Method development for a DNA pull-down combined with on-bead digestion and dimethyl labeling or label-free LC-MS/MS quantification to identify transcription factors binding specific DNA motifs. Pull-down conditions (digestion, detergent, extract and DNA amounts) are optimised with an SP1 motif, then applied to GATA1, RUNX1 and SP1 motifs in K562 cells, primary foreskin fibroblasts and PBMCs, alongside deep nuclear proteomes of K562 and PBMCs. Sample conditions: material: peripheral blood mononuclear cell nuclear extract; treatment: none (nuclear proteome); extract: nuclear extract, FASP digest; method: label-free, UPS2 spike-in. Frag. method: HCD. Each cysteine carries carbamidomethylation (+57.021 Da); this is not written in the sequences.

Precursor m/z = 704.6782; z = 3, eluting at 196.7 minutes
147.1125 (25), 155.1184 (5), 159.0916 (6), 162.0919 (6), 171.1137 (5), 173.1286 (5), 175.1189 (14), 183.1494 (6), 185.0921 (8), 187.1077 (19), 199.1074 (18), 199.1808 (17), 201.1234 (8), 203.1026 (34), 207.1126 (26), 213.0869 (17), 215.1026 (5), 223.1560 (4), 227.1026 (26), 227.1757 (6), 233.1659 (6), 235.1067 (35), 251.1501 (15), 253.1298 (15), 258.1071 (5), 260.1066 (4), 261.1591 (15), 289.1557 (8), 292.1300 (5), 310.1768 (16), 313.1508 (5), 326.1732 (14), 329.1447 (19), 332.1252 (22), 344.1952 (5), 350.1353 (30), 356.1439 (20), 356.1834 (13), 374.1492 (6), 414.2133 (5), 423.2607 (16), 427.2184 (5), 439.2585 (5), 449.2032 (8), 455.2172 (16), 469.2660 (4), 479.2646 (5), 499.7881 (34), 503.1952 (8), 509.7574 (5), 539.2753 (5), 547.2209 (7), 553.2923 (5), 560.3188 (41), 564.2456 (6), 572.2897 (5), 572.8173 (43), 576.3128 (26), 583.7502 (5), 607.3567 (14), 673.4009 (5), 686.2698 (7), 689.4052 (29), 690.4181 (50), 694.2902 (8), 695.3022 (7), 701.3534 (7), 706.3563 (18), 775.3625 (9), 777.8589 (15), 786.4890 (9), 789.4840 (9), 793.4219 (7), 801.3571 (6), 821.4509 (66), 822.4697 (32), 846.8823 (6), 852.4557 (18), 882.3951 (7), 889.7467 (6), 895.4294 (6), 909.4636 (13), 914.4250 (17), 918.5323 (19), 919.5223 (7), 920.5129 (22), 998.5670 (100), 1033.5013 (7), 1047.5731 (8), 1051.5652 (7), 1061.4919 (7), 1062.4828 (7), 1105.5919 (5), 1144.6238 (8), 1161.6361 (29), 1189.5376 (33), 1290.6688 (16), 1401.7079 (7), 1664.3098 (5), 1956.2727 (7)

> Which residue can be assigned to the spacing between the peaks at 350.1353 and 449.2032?
The gap equals 99.0679 and corresponds to valine (V), which has a residue mass of 99.0684.

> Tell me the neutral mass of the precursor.
Neutral mass = 3 × (m/z − 1.00728) = 2111.013 Da.

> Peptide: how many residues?
It has 17 residues.

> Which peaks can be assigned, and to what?
y1 147.1125
y2 310.1768
y3 423.2607
y4 560.3188
y5 673.4009
y6 786.4890
y8 998.5670
y8++ 499.7881
y9 1161.6361
y10 1290.6688
b2 235.1067
b3 350.1353
b4 449.2032
b6 694.2902
y11-NH3 1401.7079
y11-NH3++ 701.3534
b3-H2O 332.1252
a2 207.1126
internal-PDL 326.1732
internal-DVN 329.1447
internal-NMQ 374.1492
internal-HIY 414.2133
internal-PDLI 439.2585
internal-DLIH 479.2646
internal-NMQE 503.1952
internal-PDLIH 576.3128

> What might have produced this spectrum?
FSDVNMQEYPDLIHIYK, probability 99%

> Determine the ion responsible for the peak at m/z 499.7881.
The peak at m/z 499.7881 is the ion y8++, which here means the last 8 residues (PDLIHIYK), charge 2+.

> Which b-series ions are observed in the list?
b2, b3, b4 and b6.